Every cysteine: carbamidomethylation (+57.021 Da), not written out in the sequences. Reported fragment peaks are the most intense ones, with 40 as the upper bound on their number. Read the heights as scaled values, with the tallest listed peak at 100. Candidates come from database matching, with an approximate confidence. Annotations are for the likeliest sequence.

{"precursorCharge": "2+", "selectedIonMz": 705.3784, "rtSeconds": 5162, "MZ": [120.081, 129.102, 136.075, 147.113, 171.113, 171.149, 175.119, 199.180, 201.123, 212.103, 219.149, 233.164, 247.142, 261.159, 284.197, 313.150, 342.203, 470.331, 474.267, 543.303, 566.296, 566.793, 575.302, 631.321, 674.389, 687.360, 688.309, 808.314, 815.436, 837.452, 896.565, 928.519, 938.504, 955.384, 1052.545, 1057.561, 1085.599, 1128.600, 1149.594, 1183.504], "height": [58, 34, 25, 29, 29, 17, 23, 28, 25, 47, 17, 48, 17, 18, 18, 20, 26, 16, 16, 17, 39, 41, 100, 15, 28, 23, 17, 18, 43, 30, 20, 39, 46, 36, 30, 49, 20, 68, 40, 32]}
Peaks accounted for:
* 575.302 = y10++
* 120.081 = imm(F)
* 233.164 = a2
* 212.103 = internal PN
* 938.504 = y8
* 566.793 = y10-NH3++
* 1149.594 = y10
* 566.296 = y10-H2O++
* 129.102 = y1-H2O
* 1052.545 = y9
* 837.452 = y7
* 147.113 = y1
* 674.389 = y6
* 136.075 = imm(Y)
* 313.150 = internal PNT
* 1085.599 = y10-CH4SO
* 261.159 = b2
* 543.303 = y10-CH4SO++
* 470.331 = y4
Candidate: LFPNTYGM(ox)PLIK, probability 0.99
Formula: C67H104N14O17S
Calculated monoisotopic mass: 1408.7425 Da
Intensity explained: 54%
Source protein: Pyrophosphate--fructose 6-phosphate 1-phosphotransferase (pfp, A0AB37MFW5)
Location: 45-56
Observed mass: 1408.742 Da

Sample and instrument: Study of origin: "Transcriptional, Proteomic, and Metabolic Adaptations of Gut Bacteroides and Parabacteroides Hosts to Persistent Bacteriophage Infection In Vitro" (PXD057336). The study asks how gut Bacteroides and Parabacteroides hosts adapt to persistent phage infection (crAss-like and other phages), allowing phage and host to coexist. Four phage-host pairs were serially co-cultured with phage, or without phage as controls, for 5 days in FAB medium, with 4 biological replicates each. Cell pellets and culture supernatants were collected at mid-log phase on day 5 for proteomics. Cleavage enzyme: trypsin. The peptide ions were fragmented by HCD; the mass spectrometer was Orbitrap Exploris 480.